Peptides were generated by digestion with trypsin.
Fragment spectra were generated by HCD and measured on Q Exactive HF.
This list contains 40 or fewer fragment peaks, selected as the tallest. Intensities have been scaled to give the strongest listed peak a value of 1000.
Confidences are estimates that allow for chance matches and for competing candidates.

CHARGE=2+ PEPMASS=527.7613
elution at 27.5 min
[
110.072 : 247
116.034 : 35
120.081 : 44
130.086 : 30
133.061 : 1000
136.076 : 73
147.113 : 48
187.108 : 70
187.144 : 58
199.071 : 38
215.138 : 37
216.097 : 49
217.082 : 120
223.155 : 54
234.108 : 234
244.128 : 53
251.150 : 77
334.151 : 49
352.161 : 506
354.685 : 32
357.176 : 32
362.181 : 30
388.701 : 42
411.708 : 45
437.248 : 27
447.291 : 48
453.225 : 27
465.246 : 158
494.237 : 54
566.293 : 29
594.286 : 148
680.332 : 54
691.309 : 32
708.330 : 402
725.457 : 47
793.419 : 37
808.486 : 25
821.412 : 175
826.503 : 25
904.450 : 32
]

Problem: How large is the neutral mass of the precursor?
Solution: Neutral mass: 1053.508 Da; formula: (m/z − 1.00728) × 2.

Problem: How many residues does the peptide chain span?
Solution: 9 residues long.

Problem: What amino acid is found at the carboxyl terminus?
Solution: N (asparagine).

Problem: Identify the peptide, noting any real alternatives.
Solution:
  DVHIENLTN 0.99

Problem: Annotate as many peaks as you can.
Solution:
- 110.072: imm. H
- 116.034: y1-NH3
- 133.061: y1
- 187.108: a2
- 187.144: int LT-CO
- 215.138: int LT
- 216.097: y2-H2O
- 217.082: y2-NH3
- 223.155: int HI-CO
- 234.108: y2
- 251.150: int HI
- 334.151: b3-H2O
- 352.161: b3
- 357.176: int IEN
- 411.708: y7-H2O++
- 437.248: a4
- 453.225: b8-NH3++
- 465.246: b4
- 494.237: int HIEN
- 566.293: a5
- 594.286: b5
- 680.332: a6
- 691.309: b6-NH3
- 708.330: b6
- 793.419: a7
- 821.412: b7
- 904.450: b8-H2O

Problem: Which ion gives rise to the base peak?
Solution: m/z 133.061, ion y1, the last residue (N), charge 1+.